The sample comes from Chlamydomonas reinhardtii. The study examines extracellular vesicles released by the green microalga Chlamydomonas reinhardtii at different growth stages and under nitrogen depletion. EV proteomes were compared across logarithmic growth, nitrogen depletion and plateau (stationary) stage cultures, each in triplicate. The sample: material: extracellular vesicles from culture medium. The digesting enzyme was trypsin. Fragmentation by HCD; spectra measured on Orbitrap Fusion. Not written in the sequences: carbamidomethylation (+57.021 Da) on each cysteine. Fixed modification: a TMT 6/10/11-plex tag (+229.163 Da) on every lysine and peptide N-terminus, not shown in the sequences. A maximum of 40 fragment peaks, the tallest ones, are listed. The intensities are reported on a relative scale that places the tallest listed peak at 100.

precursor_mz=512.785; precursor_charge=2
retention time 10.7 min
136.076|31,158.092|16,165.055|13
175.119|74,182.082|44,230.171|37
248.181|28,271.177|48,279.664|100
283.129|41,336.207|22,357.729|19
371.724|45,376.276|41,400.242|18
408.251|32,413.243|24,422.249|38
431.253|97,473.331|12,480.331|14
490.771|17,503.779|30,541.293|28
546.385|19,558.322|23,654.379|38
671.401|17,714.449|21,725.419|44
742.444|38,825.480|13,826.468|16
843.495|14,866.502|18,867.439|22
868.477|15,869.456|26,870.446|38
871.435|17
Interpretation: RGDLATY [probable, 90%]
Formula: C42[13C]4H74N11[15N]O14; Monoisotopic mass: 1023.5552 Da; Intensity explained: 45%; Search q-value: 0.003; Observed mass: 1023.555 Da; Residues the ladder does not order: R1-D3
Marked peaks: 136.076 is immonium Y, 182.082 is y1, 230.171 is tag ion, 283.129 is y2, 336.207 is b4(2+), 371.724 is b5(2+), 413.243 is b6-18(2+), 422.249 is b6(2+), 503.779 is prec-18(2+), 541.293 is b3-17, 558.322 is b3, 654.379 is b4-17, 671.401 is b4, 714.449 is a5, 725.419 is b5-17, 742.444 is b5, 825.480 is b6-18, 826.468 is b6-17, 843.495 is b6